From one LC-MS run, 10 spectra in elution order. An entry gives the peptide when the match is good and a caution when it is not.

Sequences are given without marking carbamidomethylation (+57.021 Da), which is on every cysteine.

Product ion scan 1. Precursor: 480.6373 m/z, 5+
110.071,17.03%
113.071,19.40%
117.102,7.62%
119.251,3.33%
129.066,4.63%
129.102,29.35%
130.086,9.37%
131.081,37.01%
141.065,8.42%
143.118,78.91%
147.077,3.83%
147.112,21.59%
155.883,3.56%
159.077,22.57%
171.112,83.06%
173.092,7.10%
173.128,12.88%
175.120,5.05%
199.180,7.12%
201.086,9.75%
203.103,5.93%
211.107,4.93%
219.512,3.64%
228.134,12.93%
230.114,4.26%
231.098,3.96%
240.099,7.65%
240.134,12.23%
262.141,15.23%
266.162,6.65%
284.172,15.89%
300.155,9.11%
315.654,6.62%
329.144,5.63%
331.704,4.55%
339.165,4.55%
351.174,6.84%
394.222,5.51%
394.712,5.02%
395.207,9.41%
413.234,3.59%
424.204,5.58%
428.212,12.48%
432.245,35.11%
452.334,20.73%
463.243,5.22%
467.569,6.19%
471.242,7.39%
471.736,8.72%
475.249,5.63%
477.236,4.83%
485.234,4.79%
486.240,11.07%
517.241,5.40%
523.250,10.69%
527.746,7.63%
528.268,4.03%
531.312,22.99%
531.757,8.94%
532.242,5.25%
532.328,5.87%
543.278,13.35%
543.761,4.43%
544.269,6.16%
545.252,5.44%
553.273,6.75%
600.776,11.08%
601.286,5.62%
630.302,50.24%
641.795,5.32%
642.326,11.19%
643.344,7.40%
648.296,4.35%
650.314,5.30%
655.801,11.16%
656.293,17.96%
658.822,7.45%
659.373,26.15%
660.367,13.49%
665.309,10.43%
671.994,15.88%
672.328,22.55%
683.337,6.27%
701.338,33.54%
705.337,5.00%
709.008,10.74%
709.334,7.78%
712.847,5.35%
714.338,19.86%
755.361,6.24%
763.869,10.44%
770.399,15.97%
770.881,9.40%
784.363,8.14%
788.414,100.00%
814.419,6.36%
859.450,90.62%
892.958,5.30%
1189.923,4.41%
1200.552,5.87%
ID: GTVQTEEKPREDSQLASMQHK (near certain)
PTMs: none | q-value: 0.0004 | Protein's organism: Mus musculus
Identified fragments:
ion	m/z
imm(H)	110.071
y1-18	129.102
y1-17	130.086
a2	131.081
b2-18	141.065
y1	147.112
b2	159.077
b3-18	240.134
y2-18	266.162
y2	284.172
y5^2	315.654
y6^2	351.174
y3-18	394.222
y3-17	395.207
b8-18^2	428.212
y8^2	471.736
y12^3	477.236
y4	543.278
y5	630.302
y17^3	671.994
y17^3 M+1	672.328
y6-18	683.337
y6	701.338
y13-17^2	755.361
y13^2	763.869
b14-18^2	784.363
y7	814.419
Probable second peptide in the scan: VAEQVGIDK (2+), giving b2 171.112, y2 262.141, b3 300.155, y4 432.245, y5 531.312, y6 659.373, y7 788.414, y8 859.450

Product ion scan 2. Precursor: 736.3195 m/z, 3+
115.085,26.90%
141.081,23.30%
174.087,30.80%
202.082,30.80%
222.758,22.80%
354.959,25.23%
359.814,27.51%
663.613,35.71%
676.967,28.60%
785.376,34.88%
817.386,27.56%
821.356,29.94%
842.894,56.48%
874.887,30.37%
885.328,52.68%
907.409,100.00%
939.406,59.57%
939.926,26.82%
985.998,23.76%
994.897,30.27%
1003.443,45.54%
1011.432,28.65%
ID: NSQEDLQDRHVSSEEM(ox)MR (toss-up); alternatively NSQEDLQDRHVSSEEMM(ox)R (toss-up)
The fragments leave the site open.
Identified fragments (top candidate):
ion	m/z
a2	174.087
b2	202.082
y13-64^2	785.376
y13^2	817.386
y14^2	874.887
y7	885.328
y15-64^2	907.409
y15^2	939.406
y16^2	1003.443

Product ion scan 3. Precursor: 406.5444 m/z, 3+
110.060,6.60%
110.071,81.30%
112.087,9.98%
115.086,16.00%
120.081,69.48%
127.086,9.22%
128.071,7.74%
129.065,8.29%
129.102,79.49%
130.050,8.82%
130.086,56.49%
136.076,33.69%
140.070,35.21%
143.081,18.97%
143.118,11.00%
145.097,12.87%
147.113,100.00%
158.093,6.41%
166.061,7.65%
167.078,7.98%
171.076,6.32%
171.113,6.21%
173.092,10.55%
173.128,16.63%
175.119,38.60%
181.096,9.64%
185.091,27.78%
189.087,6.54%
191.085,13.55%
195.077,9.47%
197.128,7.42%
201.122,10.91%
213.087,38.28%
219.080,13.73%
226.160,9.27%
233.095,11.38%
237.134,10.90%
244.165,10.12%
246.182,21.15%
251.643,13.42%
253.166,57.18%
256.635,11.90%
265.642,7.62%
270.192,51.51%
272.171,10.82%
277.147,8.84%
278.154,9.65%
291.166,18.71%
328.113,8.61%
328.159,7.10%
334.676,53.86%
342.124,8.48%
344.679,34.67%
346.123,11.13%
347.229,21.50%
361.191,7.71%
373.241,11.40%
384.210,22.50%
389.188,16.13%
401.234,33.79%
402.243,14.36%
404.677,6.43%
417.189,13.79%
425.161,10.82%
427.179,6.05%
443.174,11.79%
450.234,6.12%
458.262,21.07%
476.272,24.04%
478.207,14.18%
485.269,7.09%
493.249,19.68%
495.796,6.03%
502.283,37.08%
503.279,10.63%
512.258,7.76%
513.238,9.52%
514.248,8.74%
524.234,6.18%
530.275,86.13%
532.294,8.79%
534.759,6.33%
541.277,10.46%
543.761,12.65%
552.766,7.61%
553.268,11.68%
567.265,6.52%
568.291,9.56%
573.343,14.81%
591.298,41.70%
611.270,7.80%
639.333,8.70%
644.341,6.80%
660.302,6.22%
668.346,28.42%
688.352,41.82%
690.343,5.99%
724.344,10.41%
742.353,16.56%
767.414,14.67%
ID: IRMEPDETVK (near certain)
PTMs: none | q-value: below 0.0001
Identified fragments:
ion	m/z
imm(R-17)	112.087
b2-17^2	127.086
y1-18	129.102
y1-17	130.086
y1	147.113
b3^2	201.122
y2	246.182
b2-17	253.166
b4-18^2	256.635
b4^2	265.642
b2	270.192
internal-DET-18	328.113
y6^2	344.679
internal-DET	346.123
y3	347.229
a3	373.241
b3-17	384.210
b3	401.234
internal-RME	417.189
internal-PDET	443.174
y4-18	458.262
y4	476.272
a4	502.283
b4	530.275
y9-18^2	543.761
y9^2	552.766
y5	591.298
y6	688.352
b6-18	724.344
b6	742.353

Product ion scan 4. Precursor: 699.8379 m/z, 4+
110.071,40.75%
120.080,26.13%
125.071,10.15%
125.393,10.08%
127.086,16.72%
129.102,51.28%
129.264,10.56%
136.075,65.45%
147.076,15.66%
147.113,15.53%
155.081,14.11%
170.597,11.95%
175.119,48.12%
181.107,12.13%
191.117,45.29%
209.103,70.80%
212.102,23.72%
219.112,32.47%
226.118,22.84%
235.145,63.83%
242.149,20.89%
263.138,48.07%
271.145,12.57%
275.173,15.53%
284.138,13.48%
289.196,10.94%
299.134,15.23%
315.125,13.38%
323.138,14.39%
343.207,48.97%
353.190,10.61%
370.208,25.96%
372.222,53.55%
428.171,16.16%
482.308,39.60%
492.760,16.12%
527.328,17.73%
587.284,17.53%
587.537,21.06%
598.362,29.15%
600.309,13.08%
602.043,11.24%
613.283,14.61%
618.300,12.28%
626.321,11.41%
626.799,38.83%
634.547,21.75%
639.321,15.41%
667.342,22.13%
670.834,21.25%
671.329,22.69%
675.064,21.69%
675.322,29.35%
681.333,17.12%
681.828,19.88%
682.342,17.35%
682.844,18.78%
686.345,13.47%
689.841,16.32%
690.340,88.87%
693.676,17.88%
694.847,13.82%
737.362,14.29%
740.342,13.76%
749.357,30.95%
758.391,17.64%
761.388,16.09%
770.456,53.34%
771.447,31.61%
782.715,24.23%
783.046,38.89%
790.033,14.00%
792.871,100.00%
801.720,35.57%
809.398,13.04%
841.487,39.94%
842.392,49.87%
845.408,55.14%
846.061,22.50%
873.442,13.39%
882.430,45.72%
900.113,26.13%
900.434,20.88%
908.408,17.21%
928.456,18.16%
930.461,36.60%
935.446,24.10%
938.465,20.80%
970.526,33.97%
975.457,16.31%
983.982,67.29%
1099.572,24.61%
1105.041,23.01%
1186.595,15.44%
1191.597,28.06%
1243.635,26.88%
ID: VYMGHGGKPWVSDFNHPHYQAGRR (near certain)
PTMs: none | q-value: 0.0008 | Protein's organism: Mus musculus
Identified fragments:
ion	m/z
imm(H)	110.071
imm(F)	120.080
imm(Y)	136.075
y1	175.119
a2	235.145
b2	263.138
y8^2	492.760
y12-18^2	740.342
y12^2	749.357
y20^3	782.715
y20^3 M+1	783.046
y13^2	792.871
y21^3	801.720
y22^3	845.408
y15^2	935.446
y16-17^2	975.457
y16^2	983.982
y19^2	1105.041

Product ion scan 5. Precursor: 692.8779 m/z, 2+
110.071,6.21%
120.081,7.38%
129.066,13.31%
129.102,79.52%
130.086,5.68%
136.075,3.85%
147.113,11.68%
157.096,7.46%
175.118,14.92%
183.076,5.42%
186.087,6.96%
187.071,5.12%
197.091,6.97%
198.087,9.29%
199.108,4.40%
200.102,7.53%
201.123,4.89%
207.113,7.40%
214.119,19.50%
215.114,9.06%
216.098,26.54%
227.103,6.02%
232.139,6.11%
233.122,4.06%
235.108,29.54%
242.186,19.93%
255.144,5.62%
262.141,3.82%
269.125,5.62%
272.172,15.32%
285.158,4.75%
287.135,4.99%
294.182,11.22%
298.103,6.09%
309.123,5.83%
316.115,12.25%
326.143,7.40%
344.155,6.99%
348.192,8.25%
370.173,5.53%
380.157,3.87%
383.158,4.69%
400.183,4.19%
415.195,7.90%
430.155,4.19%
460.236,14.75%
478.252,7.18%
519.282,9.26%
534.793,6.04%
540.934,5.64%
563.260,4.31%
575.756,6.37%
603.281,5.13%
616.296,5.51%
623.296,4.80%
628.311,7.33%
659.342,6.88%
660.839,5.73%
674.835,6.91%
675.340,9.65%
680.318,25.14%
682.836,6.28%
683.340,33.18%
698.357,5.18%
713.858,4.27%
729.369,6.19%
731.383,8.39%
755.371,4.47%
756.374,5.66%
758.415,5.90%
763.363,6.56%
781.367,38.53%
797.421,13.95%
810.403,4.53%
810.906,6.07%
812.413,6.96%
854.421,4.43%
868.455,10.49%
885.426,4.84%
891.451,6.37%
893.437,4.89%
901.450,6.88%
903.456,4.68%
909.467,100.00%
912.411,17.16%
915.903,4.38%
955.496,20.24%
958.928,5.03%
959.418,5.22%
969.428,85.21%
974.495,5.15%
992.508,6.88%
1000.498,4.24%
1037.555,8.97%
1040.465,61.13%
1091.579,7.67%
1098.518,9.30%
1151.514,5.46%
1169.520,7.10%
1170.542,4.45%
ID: YALKPSSGSTVFK (near certain)
PTMs: none | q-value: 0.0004 | Protein's organism: Mus musculus
Identified fragments:
ion	m/z
imm(F)	120.081
y1-18	129.102
y1-17	130.086
imm(Y)	136.075
y1	147.113
a2	207.113
b2	235.108
y2	294.182
b3	348.192
y10^2	519.282
y8	812.413
b9	891.451
y9	909.467
b10-18	974.495
b10	992.508
y10	1037.555
b11	1091.579
Probable second peptide in the scan: GASQAGMTGYGMPR (2+), giving b2 129.066, y1 175.118, b3 216.098, y2 272.172, b4 344.155, b5 415.195, y4 460.236, y5 623.296, y6 680.318, y7 781.367, y8 912.411, y9 969.428, y10 1040.465

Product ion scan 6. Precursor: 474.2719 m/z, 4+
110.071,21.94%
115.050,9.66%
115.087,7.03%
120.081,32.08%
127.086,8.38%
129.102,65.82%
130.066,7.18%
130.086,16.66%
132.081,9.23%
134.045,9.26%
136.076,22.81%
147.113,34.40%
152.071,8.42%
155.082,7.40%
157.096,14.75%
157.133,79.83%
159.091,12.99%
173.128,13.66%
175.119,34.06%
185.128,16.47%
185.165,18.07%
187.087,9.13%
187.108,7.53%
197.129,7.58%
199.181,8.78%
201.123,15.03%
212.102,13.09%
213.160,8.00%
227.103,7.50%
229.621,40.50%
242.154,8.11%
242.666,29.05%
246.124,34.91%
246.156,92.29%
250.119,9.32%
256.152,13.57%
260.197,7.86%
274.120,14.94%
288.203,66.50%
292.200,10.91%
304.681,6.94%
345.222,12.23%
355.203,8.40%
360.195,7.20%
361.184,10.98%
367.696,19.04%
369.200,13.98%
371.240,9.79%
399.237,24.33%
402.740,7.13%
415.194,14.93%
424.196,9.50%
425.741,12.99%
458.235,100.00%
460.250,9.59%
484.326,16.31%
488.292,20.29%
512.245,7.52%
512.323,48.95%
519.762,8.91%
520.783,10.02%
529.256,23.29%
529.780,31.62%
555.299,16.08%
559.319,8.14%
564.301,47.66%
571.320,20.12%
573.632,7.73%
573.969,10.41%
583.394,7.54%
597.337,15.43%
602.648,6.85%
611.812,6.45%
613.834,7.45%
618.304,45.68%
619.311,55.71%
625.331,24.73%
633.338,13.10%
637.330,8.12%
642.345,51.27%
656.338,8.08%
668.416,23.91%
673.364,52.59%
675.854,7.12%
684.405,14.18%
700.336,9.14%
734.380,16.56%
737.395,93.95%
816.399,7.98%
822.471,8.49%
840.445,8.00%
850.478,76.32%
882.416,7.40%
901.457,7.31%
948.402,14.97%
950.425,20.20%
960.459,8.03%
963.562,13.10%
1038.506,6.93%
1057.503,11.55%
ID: LREIVGVSTVWRDHVK (near certain)
PTMs: none | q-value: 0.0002 | Protein's organism: Mus musculus
Identified fragments:
ion	m/z
imm(H)	110.071
b2-17^2	127.086
y1-18	129.102
y1-17	130.086
y1	147.113
imm(W)	159.091
a3	371.240
b3	399.237
a4	484.326
b4	512.323
y8^2	520.783
y9-18^2	555.299
y9^2	564.301
y10^2	613.834
y11-18^2	633.338
y11^2	642.345
b6	668.416
y6	840.445
Probable second peptide in the scan: SLRGPPELLPDAR (3+), giving y1 175.119, b2 201.123, y2 246.156, y3 361.184, y4 458.235, y5 571.320, y6 684.405, b7 737.395, b8 850.478, b9 963.562

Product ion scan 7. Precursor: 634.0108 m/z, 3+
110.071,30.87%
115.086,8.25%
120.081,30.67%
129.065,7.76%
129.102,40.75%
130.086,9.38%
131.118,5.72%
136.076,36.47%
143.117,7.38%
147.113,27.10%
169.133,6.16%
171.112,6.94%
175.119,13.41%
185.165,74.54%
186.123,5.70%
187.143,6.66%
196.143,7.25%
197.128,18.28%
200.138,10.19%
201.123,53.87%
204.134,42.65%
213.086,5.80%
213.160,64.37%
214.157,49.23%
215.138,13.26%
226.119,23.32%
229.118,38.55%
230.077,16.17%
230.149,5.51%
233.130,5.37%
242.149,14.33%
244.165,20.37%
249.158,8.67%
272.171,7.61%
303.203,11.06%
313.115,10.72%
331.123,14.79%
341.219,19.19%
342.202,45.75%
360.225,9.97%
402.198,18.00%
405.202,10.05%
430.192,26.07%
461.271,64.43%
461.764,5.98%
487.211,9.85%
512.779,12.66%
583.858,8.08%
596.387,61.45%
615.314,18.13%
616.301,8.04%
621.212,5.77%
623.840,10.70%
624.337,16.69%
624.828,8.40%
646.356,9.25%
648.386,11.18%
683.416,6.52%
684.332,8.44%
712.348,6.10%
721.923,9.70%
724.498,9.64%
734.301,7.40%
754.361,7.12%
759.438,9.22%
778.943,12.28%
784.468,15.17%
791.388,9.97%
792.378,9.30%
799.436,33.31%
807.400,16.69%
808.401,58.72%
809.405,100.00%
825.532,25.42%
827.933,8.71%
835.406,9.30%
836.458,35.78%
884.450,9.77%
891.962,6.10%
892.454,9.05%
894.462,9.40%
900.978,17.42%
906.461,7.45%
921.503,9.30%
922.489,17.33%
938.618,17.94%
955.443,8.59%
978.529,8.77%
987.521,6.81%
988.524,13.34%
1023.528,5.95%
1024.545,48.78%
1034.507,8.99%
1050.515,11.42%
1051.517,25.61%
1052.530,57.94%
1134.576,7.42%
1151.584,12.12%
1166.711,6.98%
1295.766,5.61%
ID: VEDNFEDIITKPPVRK (near certain)
PTMs: none | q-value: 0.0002 | Protein's organism: Mus musculus
Identified fragments:
ion	m/z
imm(F)	120.081
y1-18	129.102
y1-17	130.086
y1	147.113
a2	201.123
b2	229.118
internal-DII	342.202
y5	596.387
y11^2	648.386
y12^2	721.923
b6	734.301
y13^2	778.943
y7	825.532
y14^2	836.458
y15-18^2	891.962
y15^2	900.978
y8	938.618
y11	1295.766

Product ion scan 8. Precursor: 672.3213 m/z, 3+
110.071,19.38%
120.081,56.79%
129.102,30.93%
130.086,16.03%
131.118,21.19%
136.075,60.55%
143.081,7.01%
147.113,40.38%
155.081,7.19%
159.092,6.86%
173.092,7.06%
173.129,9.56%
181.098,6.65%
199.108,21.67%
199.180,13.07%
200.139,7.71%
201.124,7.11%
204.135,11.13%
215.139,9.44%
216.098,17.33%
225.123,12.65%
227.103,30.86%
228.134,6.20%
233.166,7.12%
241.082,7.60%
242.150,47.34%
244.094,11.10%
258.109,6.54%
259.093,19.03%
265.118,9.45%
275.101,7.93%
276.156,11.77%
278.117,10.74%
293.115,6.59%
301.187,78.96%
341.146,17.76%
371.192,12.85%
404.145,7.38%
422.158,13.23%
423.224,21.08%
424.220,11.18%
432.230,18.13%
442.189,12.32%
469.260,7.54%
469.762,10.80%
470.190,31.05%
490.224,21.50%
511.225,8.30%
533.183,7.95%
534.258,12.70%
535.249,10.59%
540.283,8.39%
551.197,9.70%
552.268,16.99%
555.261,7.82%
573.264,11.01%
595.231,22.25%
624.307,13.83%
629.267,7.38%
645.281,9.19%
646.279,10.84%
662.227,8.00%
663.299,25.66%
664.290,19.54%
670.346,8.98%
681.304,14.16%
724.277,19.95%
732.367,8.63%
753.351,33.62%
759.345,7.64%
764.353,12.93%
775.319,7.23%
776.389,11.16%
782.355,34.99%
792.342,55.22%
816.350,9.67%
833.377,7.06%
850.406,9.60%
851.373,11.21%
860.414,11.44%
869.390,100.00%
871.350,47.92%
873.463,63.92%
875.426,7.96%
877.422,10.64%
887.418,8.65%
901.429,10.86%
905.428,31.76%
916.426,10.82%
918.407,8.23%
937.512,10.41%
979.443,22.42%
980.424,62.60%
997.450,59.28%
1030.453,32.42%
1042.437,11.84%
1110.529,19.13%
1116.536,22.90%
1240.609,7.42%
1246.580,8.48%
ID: LQEYEEIIQSTEEFEK (near certain)
PTMs: none | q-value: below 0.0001 | Protein's organism: Mus musculus
Identified fragments:
ion	m/z
imm(F)	120.081
y1-18	129.102
y1-17	130.086
imm(Y)	136.075
y1	147.113
internal-QS	216.098
b2-17	225.123
internal-EE-18	241.082
b2	242.150
internal-QE	258.109
internal-EE	259.093
internal-EY-28	265.118
internal-EY-18	275.101
y2	276.156
internal-EY	293.115
b3	371.192
internal-EYE-18	404.145
internal-EYE	422.158
y3	423.224
y8-18^2	490.224
b4	534.258
internal-EYEE	551.197
y4	552.268
b5-17	646.279
b5	663.299
y5-17	664.290
y5	681.304
y6-18	764.353
b6-17	775.319
y6	782.355
b6	792.342
y7-18	851.373
y7	869.390
b7	905.428
y8-18	979.443
y8-17	980.424
y8	997.450
y9	1110.529

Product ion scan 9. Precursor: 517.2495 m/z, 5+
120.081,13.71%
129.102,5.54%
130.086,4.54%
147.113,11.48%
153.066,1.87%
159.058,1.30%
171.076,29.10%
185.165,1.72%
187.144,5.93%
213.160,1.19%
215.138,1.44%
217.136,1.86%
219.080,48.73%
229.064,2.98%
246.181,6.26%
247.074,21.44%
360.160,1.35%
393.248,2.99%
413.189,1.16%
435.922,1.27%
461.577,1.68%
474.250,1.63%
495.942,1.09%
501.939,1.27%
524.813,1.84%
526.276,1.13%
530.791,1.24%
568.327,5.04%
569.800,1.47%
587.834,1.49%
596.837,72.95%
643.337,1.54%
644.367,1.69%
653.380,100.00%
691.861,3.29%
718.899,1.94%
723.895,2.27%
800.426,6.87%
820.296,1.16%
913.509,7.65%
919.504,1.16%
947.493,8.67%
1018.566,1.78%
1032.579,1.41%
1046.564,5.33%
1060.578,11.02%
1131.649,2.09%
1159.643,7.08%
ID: FHQLLDDESDPFDILREAEHR (likely); alternatively SMSVYCTPNKPSRTSM(ox)SKMFVK (long shot)
More than one sequence is compatible with the scan.
Identified fragments (top candidate):
ion	m/z
imm(F)	120.081
b3	413.189
y11^3	461.577
b4	526.276
y9^2	569.800
y10^2	643.337
y11^2	691.861

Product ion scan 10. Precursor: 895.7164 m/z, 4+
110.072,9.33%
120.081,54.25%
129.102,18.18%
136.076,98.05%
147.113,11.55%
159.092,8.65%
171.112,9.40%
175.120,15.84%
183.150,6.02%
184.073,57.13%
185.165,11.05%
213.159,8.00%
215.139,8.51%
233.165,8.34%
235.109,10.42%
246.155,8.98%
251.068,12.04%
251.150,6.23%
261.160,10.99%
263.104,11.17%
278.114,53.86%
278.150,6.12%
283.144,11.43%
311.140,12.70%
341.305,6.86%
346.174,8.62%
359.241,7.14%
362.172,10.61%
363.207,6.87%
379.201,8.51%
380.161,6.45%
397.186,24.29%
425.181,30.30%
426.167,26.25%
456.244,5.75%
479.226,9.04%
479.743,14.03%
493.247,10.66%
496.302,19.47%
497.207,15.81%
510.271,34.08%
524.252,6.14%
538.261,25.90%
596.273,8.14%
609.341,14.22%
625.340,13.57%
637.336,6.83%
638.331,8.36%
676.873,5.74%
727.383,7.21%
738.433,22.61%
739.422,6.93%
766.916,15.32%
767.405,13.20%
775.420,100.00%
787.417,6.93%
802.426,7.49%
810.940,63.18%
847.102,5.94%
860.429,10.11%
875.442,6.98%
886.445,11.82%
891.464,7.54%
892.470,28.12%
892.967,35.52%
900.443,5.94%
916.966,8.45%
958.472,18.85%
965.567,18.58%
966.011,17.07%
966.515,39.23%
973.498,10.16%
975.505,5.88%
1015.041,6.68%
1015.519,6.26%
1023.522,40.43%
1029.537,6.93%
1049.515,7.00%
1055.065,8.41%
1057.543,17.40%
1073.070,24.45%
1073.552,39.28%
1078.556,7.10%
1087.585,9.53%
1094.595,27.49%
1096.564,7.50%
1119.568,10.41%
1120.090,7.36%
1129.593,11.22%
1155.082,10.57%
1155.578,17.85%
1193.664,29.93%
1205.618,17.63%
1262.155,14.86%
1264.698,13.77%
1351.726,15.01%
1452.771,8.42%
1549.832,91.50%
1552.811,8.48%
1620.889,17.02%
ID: LHYYPLNGVLTAEYLLEEFRPDLIDMVLDK (very likely)
PTMs: none | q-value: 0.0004 | Protein's organism: Mus musculus
Identified fragments:
ion	m/z
imm(H)	110.072
imm(F)	120.081
y1-18	129.102
imm(Y)	136.076
y1	147.113
b2	251.150
b8^2	479.743
b13-18^2	727.383
b6	787.417
y14^2	860.429
precursor-17^4	891.464
y15^2	916.966
b8	958.472
y17^2	1055.065
b9	1057.543
y18^2	1119.568
y19^2	1155.082
y19^2 M+1	1155.578
y20^2	1205.618
y21^2	1262.155

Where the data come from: Organisms in this study: Homo sapiens and Mus musculus. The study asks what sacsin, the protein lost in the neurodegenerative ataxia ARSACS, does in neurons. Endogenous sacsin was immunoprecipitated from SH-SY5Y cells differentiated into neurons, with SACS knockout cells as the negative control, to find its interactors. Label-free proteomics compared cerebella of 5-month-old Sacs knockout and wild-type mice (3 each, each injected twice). Conditions of this sample: strain: C57BL/6; material: cerebellum; genotype: Sacs knockout; extract: whole tissue lysate (8 M urea); method: Orbitrap Exploris 480. The peptides come from proteins digested with trypsin. Ion dissociation was performed by HCD.